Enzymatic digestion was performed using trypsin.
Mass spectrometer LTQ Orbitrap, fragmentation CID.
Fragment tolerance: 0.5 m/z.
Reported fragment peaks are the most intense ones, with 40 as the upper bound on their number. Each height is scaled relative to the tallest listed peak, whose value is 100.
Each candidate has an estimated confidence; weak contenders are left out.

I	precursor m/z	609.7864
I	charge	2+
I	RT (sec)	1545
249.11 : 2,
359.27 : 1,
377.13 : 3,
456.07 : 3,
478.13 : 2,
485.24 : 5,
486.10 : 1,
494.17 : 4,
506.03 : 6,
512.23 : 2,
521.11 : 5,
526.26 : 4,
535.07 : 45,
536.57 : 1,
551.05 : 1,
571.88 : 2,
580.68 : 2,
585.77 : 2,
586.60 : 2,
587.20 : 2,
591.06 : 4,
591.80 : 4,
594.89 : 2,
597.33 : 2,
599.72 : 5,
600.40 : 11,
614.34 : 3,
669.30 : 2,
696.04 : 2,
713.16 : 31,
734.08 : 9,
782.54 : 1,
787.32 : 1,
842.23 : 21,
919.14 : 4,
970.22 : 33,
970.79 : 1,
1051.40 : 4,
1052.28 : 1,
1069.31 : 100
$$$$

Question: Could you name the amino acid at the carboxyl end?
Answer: M, methionine.

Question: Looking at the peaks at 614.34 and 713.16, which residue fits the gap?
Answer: The spacing comes out at 98.82. That corresponds to valine (V), residue mass 99.07.

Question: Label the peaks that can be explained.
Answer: 249.11 is y2 | 377.13 is y3 | 485.24 is b5 | 486.10 is b5 13C | 506.03 is y4 | 600.40 is prec-H2O++ | 614.34 is b6 | 696.04 is b7-NH3 | 713.16 is b7 | 734.08 is y6 | 842.23 is b8 | 919.14 is y8 | 970.22 is b9 | 1051.40 is b10-H2O | 1069.31 is b10

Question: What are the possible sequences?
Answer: EVAGQEVEQVM
Confidence: 0.99
Runners-up: -

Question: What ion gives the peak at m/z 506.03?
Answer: That peak, m/z 506.03, is y4: the last 4 residues (EQVM), charge 1+.